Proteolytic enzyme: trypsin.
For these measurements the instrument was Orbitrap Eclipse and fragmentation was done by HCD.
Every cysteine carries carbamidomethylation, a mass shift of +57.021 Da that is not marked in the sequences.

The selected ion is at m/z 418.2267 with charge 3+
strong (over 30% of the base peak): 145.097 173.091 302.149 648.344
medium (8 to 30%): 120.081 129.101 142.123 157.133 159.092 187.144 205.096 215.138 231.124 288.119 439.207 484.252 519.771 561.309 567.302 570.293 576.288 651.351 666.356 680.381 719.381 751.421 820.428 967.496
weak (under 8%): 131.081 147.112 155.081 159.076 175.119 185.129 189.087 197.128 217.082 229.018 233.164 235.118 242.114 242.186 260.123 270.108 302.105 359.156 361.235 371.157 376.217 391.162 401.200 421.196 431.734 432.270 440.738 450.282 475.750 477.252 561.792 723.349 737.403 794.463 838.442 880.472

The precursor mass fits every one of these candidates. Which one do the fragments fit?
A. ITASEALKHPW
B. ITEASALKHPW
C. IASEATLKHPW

It is A, ITASEALKHPW. The matched b and y ions number 14 for A, 11 for B and 8 for C.

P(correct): 99%
Fragment assignments: 131.08 is int. AS-CO, 145.10 is int. TA-CO, 155.08 is int. TA-H2O, 157.13 is int. AL-CO, 159.08 is int. AS, 159.09 is imm W, 173.09 is int. TA, 185.13 is int. AL, 187.14 is a2, 189.09 is int. SE-CO, 197.13 is b2-H2O, 205.10 is y1, 215.14 is b2, 217.08 is int. SE, 235.12 is int. HP, 242.11 is int. TAS-H2O, 242.19 is int. LK, 260.12 is int. TAS, 270.11 is int. ASE-H2O, 288.12 is int. ASE, 302.15 is y2, 359.16 is int. ASEA, 376.22 is y6 2+, 401.20 is int. SEAL, 421.20 is y3-H2O, 431.73 is y7-H2O 2+, 439.21 is y3, 440.74 is y7 2+, 450.28 is int. ALKH, 484.25 is y8 2+, 519.77 is y9 2+, 567.30 is y4, 570.29 is y10 2+, 680.38 is y5, 751.42 is y6, 880.47 is y7, 967.50 is y8